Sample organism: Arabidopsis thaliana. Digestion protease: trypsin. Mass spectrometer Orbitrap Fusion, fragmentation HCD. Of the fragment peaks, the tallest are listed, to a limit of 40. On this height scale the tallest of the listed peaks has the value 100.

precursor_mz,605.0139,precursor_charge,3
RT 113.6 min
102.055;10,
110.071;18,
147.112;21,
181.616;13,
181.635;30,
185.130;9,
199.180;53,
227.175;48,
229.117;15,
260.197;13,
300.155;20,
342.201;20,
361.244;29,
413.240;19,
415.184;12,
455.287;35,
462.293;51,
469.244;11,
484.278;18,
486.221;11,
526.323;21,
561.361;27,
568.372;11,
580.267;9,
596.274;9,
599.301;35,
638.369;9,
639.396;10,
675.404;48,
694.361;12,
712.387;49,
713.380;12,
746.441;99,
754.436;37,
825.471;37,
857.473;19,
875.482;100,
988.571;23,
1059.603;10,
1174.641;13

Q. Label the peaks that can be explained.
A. E immonium at 102.055 | y1 at 147.112 | int IA at 185.130 | a2 at 199.180 | b2 at 227.175 | int LD at 229.117 | y2 at 260.197 | int DIA at 300.155 | int LLD at 342.201 | y3 at 361.244 | int LDIA at 413.240 | int DIAD at 415.184 | b4 at 455.287 | y4 at 462.293 | y5 at 561.361 | b5 at 568.372 | y6 at 675.404 | y7 at 746.441 | b7 at 754.436 | b8 at 825.471 | y8-H2O at 857.473 | y8 at 875.482 | y9 at 988.571 | y10 at 1059.603 | y11 at 1174.641

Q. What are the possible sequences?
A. ILLDIADALEANVTTIK (prob. 0.99)